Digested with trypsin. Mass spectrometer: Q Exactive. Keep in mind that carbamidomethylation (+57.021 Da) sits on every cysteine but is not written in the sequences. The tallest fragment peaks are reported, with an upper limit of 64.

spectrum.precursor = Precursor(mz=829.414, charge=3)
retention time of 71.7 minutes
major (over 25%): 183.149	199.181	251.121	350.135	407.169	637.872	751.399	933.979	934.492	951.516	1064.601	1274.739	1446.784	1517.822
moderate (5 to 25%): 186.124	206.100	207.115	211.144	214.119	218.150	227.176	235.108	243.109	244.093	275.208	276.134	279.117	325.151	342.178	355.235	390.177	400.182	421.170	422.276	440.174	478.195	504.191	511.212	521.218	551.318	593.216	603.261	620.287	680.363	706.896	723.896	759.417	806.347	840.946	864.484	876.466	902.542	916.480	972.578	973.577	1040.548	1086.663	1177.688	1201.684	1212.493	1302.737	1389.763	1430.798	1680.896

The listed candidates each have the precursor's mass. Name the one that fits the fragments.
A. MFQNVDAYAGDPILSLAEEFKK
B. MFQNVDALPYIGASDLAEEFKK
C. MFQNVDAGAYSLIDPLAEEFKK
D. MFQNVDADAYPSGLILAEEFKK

A: MFQNVDAYAGDPILSLAEEFKK. The counts of b and y ions that match are 25 for A, 16 for B, 18 for C and 16 for D.

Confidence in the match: almost certain
Interpreted peaks: 275.208 [y(2)+]; 422.276 [y(3)+]; 551.318 [y(4)+]; 680.363 [y(5)+]; 751.399 [y(6)+]; 864.484 [y(7)+]; 951.516 [y(8)+]; 1064.601 [y(9)+]; 1177.688 [y(10)+]; 1274.739 [y(11)+]; 637.872 [y(11)++]; 1389.763 [y(12)+]; 1446.784 [y(13)+]; 723.896 [y(13)++]; 1517.822 [y(14)+]; 759.417 [y(14)++]; 1680.896 [y(15)+]; 840.946 [y(15)++]; 876.466 [y(16)++]; 933.979 [y(17)++]; 279.117 [b(2)+]; 521.218 [b(4)+]; 620.287 [b(5)+]; 806.347 [b(7)+]; 1212.493 [b(11)+]; 934.492 [y(8)-NH3+]; 504.191 [b(4)-NH3+]; 603.261 [b(5)-NH3+]; 251.121 [a(2)+]; 183.149 [PI-CO internal]; 186.124 [NV-CO internal]; 199.181 [IL-CO internal]; 207.115 [AY-CO internal]; 211.144 [PI internal]; 214.119 [NV internal]; 227.176 [IL internal]; 235.108 [AY internal]; 243.109 [QN internal]; 244.093 [AGD internal]; 276.134 [FQ internal]; 342.178 [QNV internal]; 350.135 [DAY internal]; 390.177 [FQN internal]; 400.182 [NVDA internal]; 421.170 [DAYA internal]